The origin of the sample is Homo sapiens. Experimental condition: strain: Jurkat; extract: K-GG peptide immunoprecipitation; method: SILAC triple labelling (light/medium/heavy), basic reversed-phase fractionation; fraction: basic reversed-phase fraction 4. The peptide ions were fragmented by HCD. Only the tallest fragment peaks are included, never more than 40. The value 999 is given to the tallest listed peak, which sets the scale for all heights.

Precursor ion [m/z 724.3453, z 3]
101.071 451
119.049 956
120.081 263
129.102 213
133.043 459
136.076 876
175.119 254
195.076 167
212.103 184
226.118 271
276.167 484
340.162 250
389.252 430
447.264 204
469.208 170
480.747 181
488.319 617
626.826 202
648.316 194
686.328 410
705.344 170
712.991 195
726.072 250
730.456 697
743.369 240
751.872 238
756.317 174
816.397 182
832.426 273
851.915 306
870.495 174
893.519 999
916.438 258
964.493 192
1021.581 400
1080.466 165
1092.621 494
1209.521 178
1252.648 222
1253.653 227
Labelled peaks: 730.46 = y(6), 893.52 = y(7), 447.26 = y(7) 2+, 1021.58 = y(8), 1092.62 = y(9), 1252.65 = y(10), 626.83 = y(10) 2+, 751.87 = y(12) 2+, 816.40 = y(13) 2+, 851.92 = y(14) 2+, 916.44 = y(15) 2+, 686.33 = y(17) 3+, 212.10 = b(2), 340.16 = b(3), 469.21 = b(4), 756.32 = b(7), 743.37 = y(12)-NH3 2+, 195.08 = b(2)-NH3, 226.12 = int PQ, 101.07 = imm(Q), 133.04 = imm(C(cam)), 136.08 = imm(Y), 1253.65 = y(10) M+1
Plausible peptides:
  NPQEAESYC(cam)AQYKVLTRN | 0.99
Chemical formula: C92H143N27O32S | Precursor mass error: +1.3 ppm | Protein's organism: Homo sapiens | Order taken from the database: K13-N18